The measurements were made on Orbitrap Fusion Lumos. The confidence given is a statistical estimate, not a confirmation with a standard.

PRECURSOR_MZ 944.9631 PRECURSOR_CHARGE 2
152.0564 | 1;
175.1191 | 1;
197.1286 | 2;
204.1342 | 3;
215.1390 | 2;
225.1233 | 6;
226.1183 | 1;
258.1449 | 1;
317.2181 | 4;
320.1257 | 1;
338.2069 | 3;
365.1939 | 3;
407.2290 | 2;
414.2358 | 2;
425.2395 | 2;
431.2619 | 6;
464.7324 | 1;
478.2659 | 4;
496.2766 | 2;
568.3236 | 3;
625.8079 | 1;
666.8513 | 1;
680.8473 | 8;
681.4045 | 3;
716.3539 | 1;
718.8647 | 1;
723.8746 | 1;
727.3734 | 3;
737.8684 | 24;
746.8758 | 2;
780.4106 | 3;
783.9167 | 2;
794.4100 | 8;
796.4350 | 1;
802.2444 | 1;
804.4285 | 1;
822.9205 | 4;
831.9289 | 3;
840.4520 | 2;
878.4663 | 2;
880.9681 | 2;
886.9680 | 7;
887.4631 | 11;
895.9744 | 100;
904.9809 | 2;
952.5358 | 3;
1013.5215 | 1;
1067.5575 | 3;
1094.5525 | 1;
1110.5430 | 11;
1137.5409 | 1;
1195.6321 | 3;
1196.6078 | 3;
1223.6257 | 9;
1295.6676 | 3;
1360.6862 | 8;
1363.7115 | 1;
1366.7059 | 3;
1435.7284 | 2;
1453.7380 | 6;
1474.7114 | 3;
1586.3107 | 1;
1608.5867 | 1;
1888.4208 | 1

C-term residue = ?
Lysine, i.e. K.

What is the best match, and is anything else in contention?
(ac)-S(ph)LISAVEDRDIHNIGK
How sure: 99%

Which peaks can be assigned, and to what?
[(895.9744, "p-H3PO4++"), (737.8684, "b(13)-H3PO4++"), (1110.5430, "b(10)-H3PO4"), (1223.6257, "b(11)-H3PO4"), (680.8473, "b(12)-H3PO4++"), (1360.6862, "b(12)-H3PO4"), (794.4100, "b(14)-H3PO4++"), (1453.7380, "y(13)"), (225.1233, "b(2)-H3PO4"), (431.2619, "y(4)"), (317.2181, "y(3)"), (822.9205, "b(15)-H3PO4++"), (1067.5575, "y(9)"), (338.2069, "b(3)-H3PO4"), (204.1342, "y(2)"), (681.4045, "y(6)"), (1295.6676, "y(11)"), (952.5358, "y(8)"), (1196.6078, "y(10)"), (1366.7059, "y(12)"), (568.3236, "y(5)"), (365.1939, "int. IHN"), (727.3734, "y(13)++"), (496.2766, "b(5)-H3PO4"), (425.2395, "b(4)-H3PO4"), (414.2358, "y(4)-NH3"), (840.4520, "y(15)++"), (1435.7284, "y(13)-H2O"), (783.9167, "y(14)++"), (796.4350, "y(7)"), (718.8647, "y(13)-NH3++"), (258.1449, "int. SAV")]